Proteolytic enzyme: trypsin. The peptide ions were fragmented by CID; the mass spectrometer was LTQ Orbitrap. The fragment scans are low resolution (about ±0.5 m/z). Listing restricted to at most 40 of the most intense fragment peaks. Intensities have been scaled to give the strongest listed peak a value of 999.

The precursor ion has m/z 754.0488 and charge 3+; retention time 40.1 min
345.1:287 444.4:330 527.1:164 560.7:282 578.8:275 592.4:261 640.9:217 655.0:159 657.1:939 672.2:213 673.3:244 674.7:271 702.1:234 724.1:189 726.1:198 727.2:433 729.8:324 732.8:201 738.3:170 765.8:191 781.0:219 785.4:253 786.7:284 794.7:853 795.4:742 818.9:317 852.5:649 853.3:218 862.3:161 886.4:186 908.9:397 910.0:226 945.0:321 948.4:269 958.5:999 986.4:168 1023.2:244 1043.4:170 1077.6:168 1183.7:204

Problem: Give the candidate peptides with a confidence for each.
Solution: SKKEAEEM[Oxidation]AYEYLDIVGLR (confidence 99%)

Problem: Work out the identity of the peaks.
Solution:
- y3+, 345.1
- y4+, 444.4
- y6+, 672.2
- y7+, 785.4
- y8+, 948.4
- y9+, 1077.6
- y12++, 729.8
- y17++, 1023.2
- b6+, 673.3
- b10++, 592.4
- b11++, 657.1
- b12++, 738.3
- b14++, 852.5
- b15++, 908.9
- b16++, 958.5
- b18++, 1043.4
- b5-NH3+, 527.1
- b13++ or y13++, 794.7

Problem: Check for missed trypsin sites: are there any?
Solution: 2 skipped, after K2 and K3.

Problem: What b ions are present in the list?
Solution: b6, b10, b11, b12, b14, b15, b16 and b18.